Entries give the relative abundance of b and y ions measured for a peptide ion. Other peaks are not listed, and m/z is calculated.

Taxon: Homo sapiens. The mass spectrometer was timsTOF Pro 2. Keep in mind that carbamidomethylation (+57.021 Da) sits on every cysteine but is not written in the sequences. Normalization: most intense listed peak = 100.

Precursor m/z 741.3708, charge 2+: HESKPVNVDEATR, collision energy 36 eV
354.14	49	b(3)
482.24	57	b(4)
591.27	38	y(5)
792.40	56	b(7)
804.38	100	y(7)
1000.51	54	y(9)
1006.50	55	b(9)
1128.60	29	y(10)

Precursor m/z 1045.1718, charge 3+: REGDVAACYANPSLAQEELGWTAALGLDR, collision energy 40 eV
290.15	35	y(2)
403.23	36	y(3)
460.25	48	y(4)
501.77	30	y(9)++
511.72	40	b(9)++
547.24	58	b(10)++
573.34	60	y(5)
628.30	57	b(6)
644.37	45	y(6)
651.35	46	y(12)++
652.79	43	b(12)++
696.30	33	b(13)++
699.34	32	b(7)
715.41	40	y(7)
752.85	44	b(14)++
779.90	42	y(14)++
788.36	37	b(15)++
815.42	23	y(15)++
816.46	100	y(8)
852.39	55	b(16)++
859.37	38	b(8)
916.92	31	b(17)++
964.00	7	y(18)++
981.44	56	b(18)++
1002.54	50	y(9)
1022.44	40	b(9)
1037.98	56	b(19)++
1059.56	37	y(10)
1066.49	46	b(20)++
1093.47	26	b(10)
1159.53	40	b(21)++
1172.64	40	y(11)
1207.52	37	b(11)
1210.05	34	b(22)++
1218.09	72	y(22)++
1245.57	12	b(23)++
1253.61	15	y(23)++
1301.68	25	y(12)
1337.63	52	b(25)++
1366.14	35	b(26)++
1424.68	30	y(27)++
1504.68	12	b(14)

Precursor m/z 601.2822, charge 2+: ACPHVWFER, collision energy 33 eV
451.23	61	y(3)
466.19	38	b(4)
637.31	74	y(4)
736.38	100	y(5)
873.44	58	y(6)
970.49	52	y(7)

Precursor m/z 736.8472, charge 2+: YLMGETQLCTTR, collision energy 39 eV
276.17	27	y(2)
277.15	34	b(2)
377.21	25	y(3)
465.22	30	b(4)
537.24	52	y(4)
594.26	35	b(5)
650.33	30	y(5)
778.39	27	y(6)
879.44	76	y(7)
936.45	34	b(8)
1008.48	24	y(8)
1065.50	100	y(9)
1196.54	21	y(10)
1197.53	45	b(10)
1309.62	16	y(11)

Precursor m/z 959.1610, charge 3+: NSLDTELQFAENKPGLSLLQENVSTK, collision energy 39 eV
315.17	87	b(3)
430.19	53	b(4)
531.24	47	b(5)
548.30	61	y(5)
660.28	61	b(6)
677.35	53	y(6)
693.39	47	y(13)++
745.86	99	b(13)++
773.37	42	b(7)
794.39	53	b(14)++
805.41	50	y(7)
814.45	67	y(15)++
878.98	100	y(16)++
879.44	75	b(16)++
901.43	38	b(8)
914.49	67	y(17)++
918.49	42	y(8)
979.50	61	b(18)++
988.03	18	y(18)++
1036.04	73	b(19)++
1048.49	65	b(9)
1052.06	69	y(19)++
1108.60	46	y(20)++
1118.61	61	y(10)
1164.59	35	b(21)++
1173.12	47	y(21)++
1223.64	36	y(22)++
1248.57	15	b(11)
1281.16	42	y(23)++
1288.71	28	y(12)
1385.76	28	y(13)
1490.71	37	b(13)

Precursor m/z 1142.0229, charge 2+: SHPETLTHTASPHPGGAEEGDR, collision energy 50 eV
476.21	71	y(4)
605.25	79	y(5)
887.39	71	y(9)
903.43	100	b(8)
1075.52	42	b(10)
1121.50	96	y(11)
1162.55	31	b(11)
1517.67	61	y(15)

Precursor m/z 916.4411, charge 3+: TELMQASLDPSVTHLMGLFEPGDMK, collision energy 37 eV
231.10	14	b(2)
278.15	15	y(2)
344.18	100	b(3)
393.18	6	y(3)
412.19	4	y(7)++
450.20	10	y(4)
475.22	16	b(4)
497.24	4	y(9)++
547.25	40	y(5)
603.28	35	b(5)
674.32	36	b(6)
676.30	6	y(6)
687.83	10	y(12)++
738.35	15	y(13)++
755.86	7	b(14)++
761.35	13	b(7)
787.89	5	y(14)++
812.41	4	b(15)++
823.37	12	y(7)
831.40	1	y(15)++
874.43	9	b(8)
877.93	9	b(16)++
879.93	67	y(16)++
906.44	6	b(17)++
936.45	2	y(8)
937.44	31	y(17)++
962.98	8	b(18)++
989.46	14	b(9)
993.47	15	y(9)
993.99	23	y(18)++
1036.51	5	b(19)++
1037.50	47	y(19)++
1073.02	58	y(20)++
1101.03	6	b(20)++
1124.51	11	y(10)
1137.05	61	y(21)++
1149.56	6	b(21)++
1173.55	3	b(11)
1202.57	21	y(22)++
1235.59	3	b(23)++
1237.60	8	y(11)
1259.11	7	y(23)++
1272.61	6	b(12)
1373.66	4	b(13)
1374.65	8	y(12)
1475.70	5	y(13)
1574.77	3	y(14)

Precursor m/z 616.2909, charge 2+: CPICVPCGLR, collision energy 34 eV
345.22	29	y(3)
371.17	45	b(3)
505.26	24	y(4)
531.21	26	b(4)
602.31	100	y(5)
630.27	15	b(5)
701.38	59	y(6)
861.41	94	y(7)
887.36	24	b(7)
974.49	32	y(8)
1071.54	16	y(9)